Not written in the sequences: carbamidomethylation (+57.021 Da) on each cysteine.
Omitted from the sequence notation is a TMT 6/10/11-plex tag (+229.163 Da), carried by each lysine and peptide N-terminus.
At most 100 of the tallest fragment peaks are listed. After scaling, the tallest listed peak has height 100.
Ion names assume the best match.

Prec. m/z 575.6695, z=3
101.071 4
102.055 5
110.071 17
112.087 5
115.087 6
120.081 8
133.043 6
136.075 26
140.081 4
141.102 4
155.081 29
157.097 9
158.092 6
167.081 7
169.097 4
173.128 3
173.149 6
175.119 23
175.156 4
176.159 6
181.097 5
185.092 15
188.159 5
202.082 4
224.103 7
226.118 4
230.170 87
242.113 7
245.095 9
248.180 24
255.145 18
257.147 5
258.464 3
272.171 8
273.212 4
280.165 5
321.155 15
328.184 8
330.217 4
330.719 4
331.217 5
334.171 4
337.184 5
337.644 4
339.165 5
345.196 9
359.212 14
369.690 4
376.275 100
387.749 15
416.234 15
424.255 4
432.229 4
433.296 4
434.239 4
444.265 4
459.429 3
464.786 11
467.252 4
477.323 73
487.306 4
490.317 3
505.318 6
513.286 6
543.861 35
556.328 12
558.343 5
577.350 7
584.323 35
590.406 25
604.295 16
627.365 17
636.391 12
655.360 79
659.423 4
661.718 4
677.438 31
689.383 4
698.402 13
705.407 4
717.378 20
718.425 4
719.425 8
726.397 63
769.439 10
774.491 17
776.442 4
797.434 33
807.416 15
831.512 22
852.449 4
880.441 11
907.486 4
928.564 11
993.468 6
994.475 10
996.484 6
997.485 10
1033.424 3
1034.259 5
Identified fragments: y1 = 376.275; y2 = 477.323; y3 = 590.406; y4 = 677.438; y5 = 774.491; y5++ = 387.749; y6 = 831.512; y7 = 928.564; y7++ = 464.786; b1 = 359.212; b2 = 416.234; b3 = 513.286; b4 = 584.323; b5 = 655.360; b6 = 726.397; b7 = 797.434; y4-H2O = 659.423; y4-H2O++ = 330.217; a1 = 331.217; a4 = 556.328; a5 = 627.365; a6 = 698.402; a7 = 769.439; int(PA-CO) = 141.102; int(GP) = 155.081; int(PS-CO) = 157.097; int(PS-H2O) = 167.081; int(PA) = 169.097; int(PS) = 185.092; int(GPS-H2O) = 224.103; int(GPA) = 226.118; int(GPS) = 242.113; int(PGPS) = 339.165; immonium E = 102.055; cleaved tag = 230.170
Best hit: EGPAAAAPGPSLTK - very strong, 99%
Chemical formula: C71[13C]8H131N17[15N]2O23
Mass error: -0.4 ppm
Bond coverage: 13 of 13
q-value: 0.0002
From protein: LIM and calponin homology domains-containing protein 1 (Limch1, Q3UH68)
Organism: Mus musculus
Measured neutral mass: 1723.987 Da
Residues whose order the peaks leave open: none

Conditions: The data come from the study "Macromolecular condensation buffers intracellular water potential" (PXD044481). Sample species: Mus musculus. Sample conditions: material: primary lung fibroblasts; tmt channels: control, hypoosmotic, hyperosmotic, low temperature, high temperature (duplicates) mixed in one run. Digestion protease: trypsin. MS2 spectra: HCD, acquired on Q Exactive.